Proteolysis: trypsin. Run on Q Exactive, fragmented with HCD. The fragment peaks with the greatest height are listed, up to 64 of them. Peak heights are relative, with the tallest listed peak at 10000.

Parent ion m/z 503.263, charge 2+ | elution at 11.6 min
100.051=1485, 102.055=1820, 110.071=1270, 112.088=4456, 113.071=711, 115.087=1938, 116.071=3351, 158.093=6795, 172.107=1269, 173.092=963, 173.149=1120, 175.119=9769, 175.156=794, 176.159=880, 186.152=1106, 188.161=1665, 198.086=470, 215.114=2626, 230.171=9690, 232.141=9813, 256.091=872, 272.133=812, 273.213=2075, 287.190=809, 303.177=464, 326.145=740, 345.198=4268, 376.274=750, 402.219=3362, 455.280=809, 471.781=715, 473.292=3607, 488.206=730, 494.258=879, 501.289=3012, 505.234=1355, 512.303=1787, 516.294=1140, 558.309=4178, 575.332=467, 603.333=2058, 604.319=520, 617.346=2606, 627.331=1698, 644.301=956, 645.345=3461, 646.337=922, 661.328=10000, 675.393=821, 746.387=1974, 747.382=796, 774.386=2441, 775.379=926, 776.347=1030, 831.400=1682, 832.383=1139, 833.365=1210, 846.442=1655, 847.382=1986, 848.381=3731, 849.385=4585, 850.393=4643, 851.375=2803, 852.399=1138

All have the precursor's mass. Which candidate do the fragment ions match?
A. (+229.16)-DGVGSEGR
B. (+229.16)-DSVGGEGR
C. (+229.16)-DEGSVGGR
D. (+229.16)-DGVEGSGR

Result: A, (+229.16)-DGVGSEGR. b and y ions that find a matching peak: 11 for A, 7 for B, 6 for C and 9 for D.

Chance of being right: 99%
Peak assignments:
imm(E) 102.055
imm(R-NH3) 112.088
y1-NH3 158.093
y1 175.119
y2-NH3 215.114
whole tag 230.171
y2 232.141
b1 345.198
b2 402.219
a3 473.292
y5-NH3 488.206
precursor-H2O++ 494.258
b3 501.289
y5 505.234
b4 558.309
a5 617.346
b5-H2O 627.331
y7-NH3 644.301
b5 645.345
y7 661.328
a6 746.387
b6 774.386
b7 831.400